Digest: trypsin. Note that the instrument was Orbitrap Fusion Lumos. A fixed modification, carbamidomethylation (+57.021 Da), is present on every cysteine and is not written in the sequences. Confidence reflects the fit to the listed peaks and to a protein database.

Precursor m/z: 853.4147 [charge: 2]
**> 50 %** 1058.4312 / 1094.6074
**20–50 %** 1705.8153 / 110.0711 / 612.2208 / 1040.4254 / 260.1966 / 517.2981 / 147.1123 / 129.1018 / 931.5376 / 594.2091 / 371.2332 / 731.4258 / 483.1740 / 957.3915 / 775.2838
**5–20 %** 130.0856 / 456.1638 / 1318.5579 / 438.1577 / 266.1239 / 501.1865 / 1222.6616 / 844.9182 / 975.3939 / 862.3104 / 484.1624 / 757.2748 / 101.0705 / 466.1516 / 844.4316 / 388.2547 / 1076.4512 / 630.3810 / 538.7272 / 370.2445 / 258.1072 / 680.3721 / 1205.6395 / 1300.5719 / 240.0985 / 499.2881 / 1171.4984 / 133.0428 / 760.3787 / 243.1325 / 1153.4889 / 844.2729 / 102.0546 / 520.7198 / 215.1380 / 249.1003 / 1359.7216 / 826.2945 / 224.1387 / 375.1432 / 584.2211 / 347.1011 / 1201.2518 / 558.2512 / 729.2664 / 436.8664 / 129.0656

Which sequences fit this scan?
EGCHQYSLTIEQLK (confidence 0.99)

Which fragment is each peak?
101.0705 is Imm-Q, 102.0546 is a1, 110.0711 is Imm-H, 129.1018 is y1-H2O, 130.0856 is y1-NH3, 133.0428 is Imm-C(cam), 147.1123 is y1, 215.1380 is int(LT), 240.0985 is int(EQ-H2O), 243.1325 is int(IE), 258.1072 is int(EQ), 260.1966 is y2, 266.1239 is int(HQ), 347.1011 is b3, 370.2445 is y3-H2O, 371.2332 is y3-NH3, 388.2547 is y3, 456.1638 is a4, 466.1516 is b4-H2O, 483.1740 is int(GCHQ), 484.1624 is b4, 499.2881 is y4-H2O, 517.2981 is y4, 538.7272 is b9(2+), 584.2211 is a5, 594.2091 is b5-H2O, 612.2208 is b5, 630.3810 is y5, 680.3721 is y11(2+), 731.4258 is y6, 757.2748 is b6-H2O, 760.3787 is y12(2+), 775.2838 is b6, 862.3104 is b7, 931.5376 is y8, 957.3915 is b8-H2O, 975.3939 is b8, 1058.4312 is b9-H2O, 1076.4512 is b9, 1094.6074 is y9, 1171.4984 is b10-H2O, 1205.6395 is y10-NH3, 1222.6616 is y10, 1300.5719 is b11-H2O, 1318.5579 is b11, 1359.7216 is y11, 1705.8153 is prec

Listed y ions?
y1, y2, y3, y4, y5, y6, y8, y9, y10, y11 and y12.